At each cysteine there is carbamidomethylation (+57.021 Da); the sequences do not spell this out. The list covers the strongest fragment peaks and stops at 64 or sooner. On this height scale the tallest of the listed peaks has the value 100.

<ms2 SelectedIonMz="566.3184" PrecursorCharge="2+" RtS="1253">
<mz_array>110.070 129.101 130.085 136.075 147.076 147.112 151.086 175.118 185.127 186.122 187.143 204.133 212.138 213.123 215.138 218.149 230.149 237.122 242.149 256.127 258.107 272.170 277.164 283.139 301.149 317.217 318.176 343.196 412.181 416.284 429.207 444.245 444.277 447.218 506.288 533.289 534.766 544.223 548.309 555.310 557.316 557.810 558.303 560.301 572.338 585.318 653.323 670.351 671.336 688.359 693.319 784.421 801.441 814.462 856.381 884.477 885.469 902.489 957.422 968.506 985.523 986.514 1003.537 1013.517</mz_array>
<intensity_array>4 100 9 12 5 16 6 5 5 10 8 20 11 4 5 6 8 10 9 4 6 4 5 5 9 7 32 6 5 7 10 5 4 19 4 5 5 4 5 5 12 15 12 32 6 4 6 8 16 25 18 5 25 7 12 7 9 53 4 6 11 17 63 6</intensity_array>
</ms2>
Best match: KTTLQLENGK
P(correct): 99%
Matched intensity: 78%; Backbone bonds with an ion: 9 of 9; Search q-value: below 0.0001; Source protein: Glycoside hydrolase family 92 (Fjoh_2715, A5FGD4); Position in protein: 681-690; Observed mass: 1130.622 Da; Residues whose order the peaks leave open: none
Fragment annotation: y1-H2O = 129.101, y9 = 1003.537, y8 = 902.489, y3 = 318.176, y5 = 560.301, y6 = 688.359, y7 = 801.441, y2 = 204.133, y4 = 447.218, y9-NH3 = 986.514, y6-NH3 = 671.336, y1 = 147.112, parent-NH3 2+ = 557.810, parent-H2O 2+ = 557.316, b2-H2O = 212.138, b9 = 985.523, y4-H2O = 429.207, y2-H2O = 186.122, y3-NH3 = 301.149, int. LQ = 242.149, y8-NH3 = 885.469, y1-NH3 = 130.085, b2 = 230.149, int. TL-CO = 187.143, y6-H2O = 670.351, y8-H2O = 884.477, a4 = 416.284, b7 = 814.462, int. TLQ = 343.196, b5 = 572.338, b9-NH3 = 968.506, y7-NH3 = 784.421, b5-NH3 = 555.310, int. TL = 215.138, int. TTLQ = 444.245, b2-NH3 = 213.123, b4 = 444.277
Probably co-isolated: SSTYCTDVAK (2+), giving y2 = 218.149, y3 = 317.217, y5 = 533.289, y6 = 693.319, y7 = 856.381

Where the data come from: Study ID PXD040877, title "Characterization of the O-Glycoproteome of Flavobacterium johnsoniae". The sample under study is from Flavobacterium johnsoniae UW101. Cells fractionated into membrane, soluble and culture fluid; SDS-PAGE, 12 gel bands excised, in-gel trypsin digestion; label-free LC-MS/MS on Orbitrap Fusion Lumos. Conditions of this sample: strain: UW101; material: soluble fraction; extract: SDS-PAGE gel bands, trypsin digest. Proteolysis: trypsin. Acquisition was done on Orbitrap Fusion Lumos.